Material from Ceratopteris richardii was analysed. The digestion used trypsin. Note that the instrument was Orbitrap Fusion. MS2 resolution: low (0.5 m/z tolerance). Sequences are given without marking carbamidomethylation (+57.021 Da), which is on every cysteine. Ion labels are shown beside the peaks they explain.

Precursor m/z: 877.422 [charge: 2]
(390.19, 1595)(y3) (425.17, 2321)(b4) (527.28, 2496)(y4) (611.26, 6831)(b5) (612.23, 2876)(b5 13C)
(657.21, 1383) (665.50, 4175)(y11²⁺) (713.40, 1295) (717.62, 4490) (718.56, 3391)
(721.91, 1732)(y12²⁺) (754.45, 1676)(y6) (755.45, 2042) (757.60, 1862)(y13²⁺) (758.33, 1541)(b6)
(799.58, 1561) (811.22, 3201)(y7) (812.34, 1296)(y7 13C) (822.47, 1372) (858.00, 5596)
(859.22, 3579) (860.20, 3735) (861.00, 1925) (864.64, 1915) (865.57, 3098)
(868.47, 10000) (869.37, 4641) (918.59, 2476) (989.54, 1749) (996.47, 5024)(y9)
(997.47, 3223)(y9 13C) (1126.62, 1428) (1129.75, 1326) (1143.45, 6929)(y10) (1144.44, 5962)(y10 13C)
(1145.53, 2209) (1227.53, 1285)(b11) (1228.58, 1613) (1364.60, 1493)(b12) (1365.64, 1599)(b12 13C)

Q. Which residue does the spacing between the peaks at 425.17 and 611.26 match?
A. Taking the difference yields 186.09, in agreement with tryptophan (W), residue mass 186.08.

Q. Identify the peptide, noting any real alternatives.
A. [Gln->pyro-Glu]-QEALWFQGGNLHQSR
P(correct): 99%
Competing matches: none in contention

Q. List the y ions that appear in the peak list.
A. y3, y4, y6, y7, y9, y10, y11, y12 and y13.